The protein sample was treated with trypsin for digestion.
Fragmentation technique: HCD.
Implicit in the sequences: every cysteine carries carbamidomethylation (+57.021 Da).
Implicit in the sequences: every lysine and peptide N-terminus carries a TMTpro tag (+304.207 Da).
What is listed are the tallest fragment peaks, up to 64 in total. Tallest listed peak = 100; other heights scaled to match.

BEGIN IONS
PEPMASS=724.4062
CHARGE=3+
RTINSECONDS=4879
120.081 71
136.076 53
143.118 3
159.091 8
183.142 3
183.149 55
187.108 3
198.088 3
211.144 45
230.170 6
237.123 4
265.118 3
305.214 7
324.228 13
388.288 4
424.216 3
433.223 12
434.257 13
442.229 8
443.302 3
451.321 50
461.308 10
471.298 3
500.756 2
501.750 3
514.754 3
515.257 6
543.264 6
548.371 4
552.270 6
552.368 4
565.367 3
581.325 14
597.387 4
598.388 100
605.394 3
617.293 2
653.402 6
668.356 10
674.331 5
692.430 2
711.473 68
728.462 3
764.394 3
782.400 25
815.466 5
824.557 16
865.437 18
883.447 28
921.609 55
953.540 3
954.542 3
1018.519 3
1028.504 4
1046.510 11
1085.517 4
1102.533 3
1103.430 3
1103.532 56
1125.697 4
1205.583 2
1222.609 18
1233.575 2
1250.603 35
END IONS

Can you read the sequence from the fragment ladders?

The precursor m/z of 724.4062 at charge 3+ translates to a neutral mass of 2170.197 Da.

Reading the y ions from the C-terminus, with water plus a proton (19.018) as the start:
y1 451.321: +432.303 = K(+304.21)
y2 598.388: +147.067 = F
y3 711.473: +113.085 = L/I
y4 824.557: +113.084 = L/I
y5 921.609: +97.052 = P
y7 1125.697: +204.088 = a gap that could be F + G
Interval from the last y ion to the full peptide (MH+): 1045.51 = unidentified residues

We read the b series from the N-terminus, starting from a proton (1.007):
b1 434.257: +433.250 = E with the terminal +304.21
b2 581.325: +147.068 = F
b3 668.356: +87.031 = S
b4 782.400: +114.044 = N
b5 883.447: +101.047 = T
b6 1046.510: +163.063 = Y
b7 1103.532: +57.022 = G
b8 1250.603: +147.071 = F

Answer: the peptide is EFSNTYGFPIIFK, with calculated mass 2170.196 Da. The ladders do not distinguish L from I.

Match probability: 0.99
Matched peaks: 120.081 immonium F, 136.076 immonium Y, 183.149 int(PI-CO), 211.144 int(PI), 237.123 int(TY-CO), 265.118 int(TY), 305.214 whole tag, 324.228 int(PII), 434.257 b1, 451.321 y1, 461.308 y5++, 471.298 int(FPII), 581.325 b2, 598.388 y2, 668.356 b3, 711.473 y3, 764.394 b4-H2O, 782.400 b4, 824.557 y4, 865.437 b5-H2O, 883.447 b5, 921.609 y5, 1018.519 a6, 1028.504 b6-H2O, 1046.510 b6, 1085.517 b7-H2O, 1103.532 b7, 1125.697 y7, 1222.609 a8, 1233.575 b8-NH3, 1250.603 b8